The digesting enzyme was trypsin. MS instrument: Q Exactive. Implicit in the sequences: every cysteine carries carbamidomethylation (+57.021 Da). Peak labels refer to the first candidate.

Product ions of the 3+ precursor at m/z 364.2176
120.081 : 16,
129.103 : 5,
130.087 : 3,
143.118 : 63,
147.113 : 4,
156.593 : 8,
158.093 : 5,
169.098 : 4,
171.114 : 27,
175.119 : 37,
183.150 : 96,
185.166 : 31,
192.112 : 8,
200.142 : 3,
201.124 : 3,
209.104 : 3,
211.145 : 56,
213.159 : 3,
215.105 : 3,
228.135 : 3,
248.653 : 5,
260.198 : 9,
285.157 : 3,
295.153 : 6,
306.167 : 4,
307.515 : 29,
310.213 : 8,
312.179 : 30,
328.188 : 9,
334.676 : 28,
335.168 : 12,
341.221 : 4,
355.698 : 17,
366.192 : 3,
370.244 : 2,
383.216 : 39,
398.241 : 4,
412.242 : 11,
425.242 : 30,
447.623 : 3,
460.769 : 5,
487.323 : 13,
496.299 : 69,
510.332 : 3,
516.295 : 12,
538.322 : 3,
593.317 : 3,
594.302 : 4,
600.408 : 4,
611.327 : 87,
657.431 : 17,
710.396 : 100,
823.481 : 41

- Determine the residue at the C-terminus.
  That is arginine (R).

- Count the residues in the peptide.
  Peptide length = 10 residues.

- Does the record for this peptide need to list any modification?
  Negative.

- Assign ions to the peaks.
  175.119 y1, 312.179 y2, 156.593 y2^2, 383.216 y3, 192.112 y3^2, 496.299 y4, 248.653 y4^2, 611.327 y5, 306.167 y5^2, 710.396 y6, 355.698 y6^2, 823.481 y7, 412.242 y7^2, 460.769 y8^2, 307.515 y8^3, 171.114 b2, 158.093 y1-17, 295.153 y2-17, 366.192 y3-17, 593.317 y5-18, 594.302 y5-17, 143.118 a2, 169.098 int(AP), 183.150 int(PL-28), 185.166 int(LV-28), 209.104 int(AH), 211.145 int(PL), 213.159 int(LV), 310.213 int(PLV), 328.188 int(LVD), 425.242 int(PLVD), 538.322 int(PLVDL)

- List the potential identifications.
  VAPLVDLAHR, 0.99